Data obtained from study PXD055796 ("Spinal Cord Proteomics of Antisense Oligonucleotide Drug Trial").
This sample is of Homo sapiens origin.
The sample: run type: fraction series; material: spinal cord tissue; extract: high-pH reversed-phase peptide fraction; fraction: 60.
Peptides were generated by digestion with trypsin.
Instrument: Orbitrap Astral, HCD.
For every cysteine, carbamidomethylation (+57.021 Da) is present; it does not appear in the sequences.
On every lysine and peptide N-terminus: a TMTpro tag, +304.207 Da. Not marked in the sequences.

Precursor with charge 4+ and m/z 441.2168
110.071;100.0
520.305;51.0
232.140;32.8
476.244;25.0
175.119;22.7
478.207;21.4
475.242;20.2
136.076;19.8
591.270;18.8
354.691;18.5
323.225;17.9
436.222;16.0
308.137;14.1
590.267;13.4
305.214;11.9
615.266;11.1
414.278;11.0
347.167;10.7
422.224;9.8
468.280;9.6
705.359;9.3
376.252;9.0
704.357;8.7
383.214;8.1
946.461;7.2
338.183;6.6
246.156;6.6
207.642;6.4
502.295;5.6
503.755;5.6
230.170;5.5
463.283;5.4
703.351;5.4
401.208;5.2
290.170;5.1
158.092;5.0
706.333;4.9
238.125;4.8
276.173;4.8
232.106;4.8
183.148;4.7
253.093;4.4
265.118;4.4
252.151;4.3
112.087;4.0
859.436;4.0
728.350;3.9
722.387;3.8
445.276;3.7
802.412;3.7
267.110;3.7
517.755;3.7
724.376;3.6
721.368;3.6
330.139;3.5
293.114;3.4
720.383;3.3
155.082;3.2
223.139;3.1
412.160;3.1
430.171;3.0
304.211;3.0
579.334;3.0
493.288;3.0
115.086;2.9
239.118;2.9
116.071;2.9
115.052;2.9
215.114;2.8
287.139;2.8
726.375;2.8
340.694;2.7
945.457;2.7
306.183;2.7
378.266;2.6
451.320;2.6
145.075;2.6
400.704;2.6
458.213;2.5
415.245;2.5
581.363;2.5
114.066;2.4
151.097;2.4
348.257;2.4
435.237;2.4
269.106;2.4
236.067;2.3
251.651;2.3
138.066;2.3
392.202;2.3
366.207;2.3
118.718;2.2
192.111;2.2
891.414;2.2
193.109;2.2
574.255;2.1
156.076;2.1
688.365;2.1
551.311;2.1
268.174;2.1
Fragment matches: {"y1 +R": 175.119, "y2 +G": 232.140, "y3 +D": 347.167, "y4 +M": 478.207, "y5 +H": 615.266, "y5++": 308.137, "y6 +L": 728.350, "y7 +Y": 891.414, "b2 +HH": 579.334, "b2++": 290.170, "b3++ +E": 354.691, "b4++ +Y": 436.222, "b5++ +Y": 517.755, "y1-NH3": 158.092, "y2-NH3": 215.114, "y3-NH3": 330.139, "a1": 414.278, "int. EY-CO": 265.118, "int. HE": 267.110, "int. HM": 269.106, "int. EY": 293.114, "int. HEY-H2O": 412.160, "int. HEY": 430.171, "H immonium": 110.071, "R-NH3 immonium": 112.087, "Y immonium": 136.076, "whole tag": 305.214}
Likeliest peptide: HHEYYLHMDGR
P(correct): 99%
Mods: only the fixed ones | Elemental formula: C72[13C]7H113N21[15N]2O21S | Theoretical neutral mass: 1760.8378 Da | Mass error: +0.2 ppm | Matched intensity: 45% | Bonds covered: 9 of 10 | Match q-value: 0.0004 | From protein: ATP-binding cassette sub-family D member 3 (ABCD3, P28288) | Location: 632-642 | Organism: Homo sapiens
Looks chimeric with: ASGPIDHYR/3 at m/z 440.57, with y2 338.183, b2 463.283, y3 475.242, b3 520.305, y4 590.267, y5 703.351